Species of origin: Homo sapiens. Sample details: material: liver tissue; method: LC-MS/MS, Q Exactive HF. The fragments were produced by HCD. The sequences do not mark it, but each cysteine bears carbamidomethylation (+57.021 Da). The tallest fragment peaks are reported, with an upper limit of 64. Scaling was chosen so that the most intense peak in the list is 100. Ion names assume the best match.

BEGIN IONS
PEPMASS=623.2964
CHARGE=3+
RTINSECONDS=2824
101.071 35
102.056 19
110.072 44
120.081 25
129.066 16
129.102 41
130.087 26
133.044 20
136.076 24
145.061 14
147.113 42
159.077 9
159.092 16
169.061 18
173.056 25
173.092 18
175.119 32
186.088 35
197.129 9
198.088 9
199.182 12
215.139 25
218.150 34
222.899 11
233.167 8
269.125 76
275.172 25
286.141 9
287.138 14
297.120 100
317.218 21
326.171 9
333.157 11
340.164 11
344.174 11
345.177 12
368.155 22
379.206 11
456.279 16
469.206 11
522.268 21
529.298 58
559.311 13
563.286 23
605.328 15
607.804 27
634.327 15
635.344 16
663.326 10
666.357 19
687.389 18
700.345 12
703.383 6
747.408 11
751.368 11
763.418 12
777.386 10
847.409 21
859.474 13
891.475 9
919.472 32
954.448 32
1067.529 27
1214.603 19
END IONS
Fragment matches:
297.12: b4
269.13: a4
529.30: y5
110.07: immonium H
147.11: y1
129.10: y1-H2O
101.07: immonium Q
186.09: int. GQ
218.15: y2
954.45: y8
607.80: y10++
1067.53: y9
130.09: y1-NH3
120.08: immonium F
368.16: b5
317.22: y3
133.04: immonium C(cam)
1214.60: y10
666.36: y6
173.09: int. AT
169.06: b2
129.07: int. GA
287.14: int. TGQ
700.35: y12++
469.21: b6
333.16: int. GQF
340.16: a5
777.39: y7-NH3
663.33: y11-NH3++
286.14: int. DVA
198.09: a3
159.08: int. TG
Suggested sequence: (pyro)-QGGAATGQFLCQHPDVAK [0.99]
PTMs: cyclisation to pyroglutamate on the N-terminus; Theoretical neutral mass: 1866.8683 Da; Explained intensity: 62%; Cleavages seen: 12 of 17; Precursor neutral mass: 1866.867 Da